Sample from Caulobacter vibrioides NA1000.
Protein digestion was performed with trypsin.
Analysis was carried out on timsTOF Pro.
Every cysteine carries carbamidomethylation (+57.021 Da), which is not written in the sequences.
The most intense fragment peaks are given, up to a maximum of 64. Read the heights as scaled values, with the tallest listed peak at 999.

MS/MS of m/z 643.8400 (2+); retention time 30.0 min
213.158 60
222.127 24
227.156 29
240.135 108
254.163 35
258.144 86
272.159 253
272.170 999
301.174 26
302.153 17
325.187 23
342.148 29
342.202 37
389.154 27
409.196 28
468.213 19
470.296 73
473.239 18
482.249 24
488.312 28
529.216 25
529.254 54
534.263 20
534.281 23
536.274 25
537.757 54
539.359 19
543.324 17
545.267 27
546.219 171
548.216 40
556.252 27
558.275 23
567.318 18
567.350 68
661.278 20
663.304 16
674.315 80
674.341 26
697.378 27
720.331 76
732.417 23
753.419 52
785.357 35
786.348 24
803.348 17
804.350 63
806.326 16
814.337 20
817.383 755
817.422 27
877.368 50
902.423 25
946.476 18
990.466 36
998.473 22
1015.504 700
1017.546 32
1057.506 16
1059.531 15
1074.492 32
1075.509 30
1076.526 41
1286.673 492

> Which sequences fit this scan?
LVEKPGEFDPR (prob. 0.99)

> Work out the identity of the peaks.
- 213.158: b(2)
- 240.135: int(EK-H2O)
- 258.144: int(EK)
- 272.170: y(2)
- 342.202: b(3)
- 409.196: y(7)(2+)
- 470.296: b(4)
- 473.239: y(8)(2+)
- 529.254: y(9)-NH3(2+)
- 534.263: y(4)
- 537.757: y(9)(2+)
- 546.219: int(PGEFD)
- 567.350: b(5)
- 663.304: y(5)
- 720.331: y(6)
- 753.419: b(7)
- 817.383: y(7)
- 998.473: b(9)-NH3
- 1015.504: b(9)
- 1057.506: y(9)-NH3
- 1286.673: precursor

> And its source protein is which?
Fructose-1,6-bisphosphate aldolase (CCNA_03360, A0A0H3CBD8), residues 292 to 302.

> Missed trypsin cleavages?
Missed cleavages: none.